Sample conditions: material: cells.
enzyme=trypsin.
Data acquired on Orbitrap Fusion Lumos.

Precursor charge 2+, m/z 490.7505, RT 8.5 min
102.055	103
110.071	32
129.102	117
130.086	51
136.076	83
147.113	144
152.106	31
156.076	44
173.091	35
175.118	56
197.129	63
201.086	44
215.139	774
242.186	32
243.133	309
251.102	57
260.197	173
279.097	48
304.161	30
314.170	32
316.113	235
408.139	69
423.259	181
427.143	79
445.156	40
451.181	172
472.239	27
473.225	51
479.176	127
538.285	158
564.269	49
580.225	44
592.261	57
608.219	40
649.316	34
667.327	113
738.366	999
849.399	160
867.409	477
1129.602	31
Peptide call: LEAEDYLK, probability 99%
Modified residues: none
Precursor mass error: +0.2 ppm
Explained intensity: 85%
Cleavages seen: 7 of 7
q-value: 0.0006
Residues the ladder does not order: none
Fragment ions: y1 (147.11), y2 (260.20), y3 (423.26), y4 (538.29), y5 (667.33), y6 (738.37), y7 (867.41), b2 (243.13), b3 (314.17), y1-H2O (129.10), y1-NH3 (130.09), y2-H2O (242.19), y5-H2O (649.32), y7-H2O (849.40), a2 (215.14), internal EA-CO (173.09), internal EA (201.09), internal DY-CO (251.10), internal DY (279.10), internal AED (316.11), internal EDY (408.14), internal EAED (445.16), internal AEDY (479.18), imm(E) (102.06), imm(Y) (136.08)